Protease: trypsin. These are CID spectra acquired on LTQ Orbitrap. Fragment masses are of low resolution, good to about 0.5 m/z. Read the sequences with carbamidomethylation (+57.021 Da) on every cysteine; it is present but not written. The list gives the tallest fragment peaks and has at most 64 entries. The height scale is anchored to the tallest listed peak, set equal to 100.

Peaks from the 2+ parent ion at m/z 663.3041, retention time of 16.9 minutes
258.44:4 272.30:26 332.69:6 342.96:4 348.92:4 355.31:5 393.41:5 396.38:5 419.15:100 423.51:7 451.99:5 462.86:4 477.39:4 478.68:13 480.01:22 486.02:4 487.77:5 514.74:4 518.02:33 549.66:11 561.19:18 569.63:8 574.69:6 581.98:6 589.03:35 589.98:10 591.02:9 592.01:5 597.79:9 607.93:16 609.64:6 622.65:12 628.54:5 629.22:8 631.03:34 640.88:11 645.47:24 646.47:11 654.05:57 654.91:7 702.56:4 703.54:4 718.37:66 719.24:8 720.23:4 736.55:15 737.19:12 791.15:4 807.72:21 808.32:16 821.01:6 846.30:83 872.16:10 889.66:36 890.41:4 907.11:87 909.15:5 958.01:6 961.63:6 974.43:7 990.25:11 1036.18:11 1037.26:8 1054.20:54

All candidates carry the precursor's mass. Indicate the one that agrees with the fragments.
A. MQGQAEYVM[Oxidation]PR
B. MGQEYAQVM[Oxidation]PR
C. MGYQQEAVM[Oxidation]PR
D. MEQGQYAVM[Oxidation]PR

C

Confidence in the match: confident
Fragment annotation: y3 419.15, b8 907.11, y7 846.30, y6 718.37, precursor-18^2+ 654.05, b9 1054.20, y5 589.03, y4 518.02, b4 480.01, b7 808.32, b5 607.93, y8-18^2+ 478.68, b6 737.19, b9-18 1036.18, y5 13C 589.98, y10^2+ 597.79, y9^2+ 569.63, y8 974.43, y8^2+ 487.77, a4 451.99, b7-17 791.15